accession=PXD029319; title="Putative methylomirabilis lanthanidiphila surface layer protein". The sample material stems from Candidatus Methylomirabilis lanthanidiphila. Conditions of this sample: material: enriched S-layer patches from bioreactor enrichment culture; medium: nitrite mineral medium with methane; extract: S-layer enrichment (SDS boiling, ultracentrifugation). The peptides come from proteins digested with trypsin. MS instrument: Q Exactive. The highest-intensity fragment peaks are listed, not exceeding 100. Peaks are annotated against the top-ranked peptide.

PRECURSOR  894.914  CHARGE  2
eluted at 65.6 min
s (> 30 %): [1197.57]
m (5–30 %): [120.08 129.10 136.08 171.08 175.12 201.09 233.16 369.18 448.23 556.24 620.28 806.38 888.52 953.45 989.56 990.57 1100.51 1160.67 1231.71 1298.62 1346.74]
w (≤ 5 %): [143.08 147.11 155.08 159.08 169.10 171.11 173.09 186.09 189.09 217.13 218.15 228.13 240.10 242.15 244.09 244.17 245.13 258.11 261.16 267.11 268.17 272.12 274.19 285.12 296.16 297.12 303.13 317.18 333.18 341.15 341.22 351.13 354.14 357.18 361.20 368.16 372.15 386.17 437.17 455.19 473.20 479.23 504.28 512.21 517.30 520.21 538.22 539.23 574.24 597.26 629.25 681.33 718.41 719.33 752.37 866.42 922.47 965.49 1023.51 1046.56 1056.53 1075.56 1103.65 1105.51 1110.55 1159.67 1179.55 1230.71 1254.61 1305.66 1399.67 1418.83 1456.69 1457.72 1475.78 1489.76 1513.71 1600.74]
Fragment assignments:
159.08	GT internal
171.08	b2-H2O
175.12	y1
189.09	b2
217.13	PF-CO internal
245.13	PF internal
258.11	b3-H2O
272.12	VGD internal
303.13	TSGG internal
357.18	GTTP internal
361.20	y2
372.15	b5-H2O
448.23	y3
473.20	b6-H2O
479.23	PFFS internal
574.24	b7-H2O
620.28	y5
806.38	y7
953.45	y8
1100.51	y9
1179.55	y10-H2O
1197.57	y10
1298.62	y11
1399.67	y12
1456.69	y13
1513.71	y14
1600.74	y15
Likeliest peptide: STSGGTTPFFSVGDSWR, 0.99
Modified residues: none
Bond coverage: 13 of 16
From protein: Uncharacterized protein (MELA_02082, A0A564ZLG0)
Specificity: one end was not made by the enzyme